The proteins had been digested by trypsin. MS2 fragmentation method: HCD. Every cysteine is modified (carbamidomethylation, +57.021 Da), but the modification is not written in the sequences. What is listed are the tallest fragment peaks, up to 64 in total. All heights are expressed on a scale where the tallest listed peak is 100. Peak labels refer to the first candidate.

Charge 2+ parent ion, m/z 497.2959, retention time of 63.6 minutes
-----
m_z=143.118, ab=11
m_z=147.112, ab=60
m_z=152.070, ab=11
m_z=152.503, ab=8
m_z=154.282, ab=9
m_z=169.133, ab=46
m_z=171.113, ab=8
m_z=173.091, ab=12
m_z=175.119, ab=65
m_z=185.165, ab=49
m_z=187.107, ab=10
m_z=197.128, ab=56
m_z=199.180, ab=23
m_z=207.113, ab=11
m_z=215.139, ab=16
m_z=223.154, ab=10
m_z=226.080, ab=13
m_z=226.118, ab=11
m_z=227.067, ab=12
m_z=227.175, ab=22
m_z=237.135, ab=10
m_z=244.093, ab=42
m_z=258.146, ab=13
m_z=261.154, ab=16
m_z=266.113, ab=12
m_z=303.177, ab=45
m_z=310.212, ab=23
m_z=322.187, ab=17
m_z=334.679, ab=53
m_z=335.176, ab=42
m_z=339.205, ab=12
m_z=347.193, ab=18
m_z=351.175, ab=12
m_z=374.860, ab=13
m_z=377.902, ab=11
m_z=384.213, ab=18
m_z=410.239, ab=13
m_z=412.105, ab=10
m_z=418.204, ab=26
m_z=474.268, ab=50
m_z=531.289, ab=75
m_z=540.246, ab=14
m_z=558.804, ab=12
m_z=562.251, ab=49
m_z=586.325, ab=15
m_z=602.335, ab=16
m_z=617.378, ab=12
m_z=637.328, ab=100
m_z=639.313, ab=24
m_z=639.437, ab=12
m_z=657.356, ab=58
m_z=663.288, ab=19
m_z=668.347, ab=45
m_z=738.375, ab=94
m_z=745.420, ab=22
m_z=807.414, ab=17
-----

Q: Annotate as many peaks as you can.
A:
mz,ion
531.289,y5
175.119,y1
334.679,y6++
668.347,y6
303.177,y3
244.093,internal DGA
418.204,y4
199.180,a2
227.175,b2
384.213,y7++
410.239,b8++

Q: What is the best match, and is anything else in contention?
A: LLVHIDGAR (99%)

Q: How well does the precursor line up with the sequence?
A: m/z (calc) = 497.2956; error = +0.5 ppm.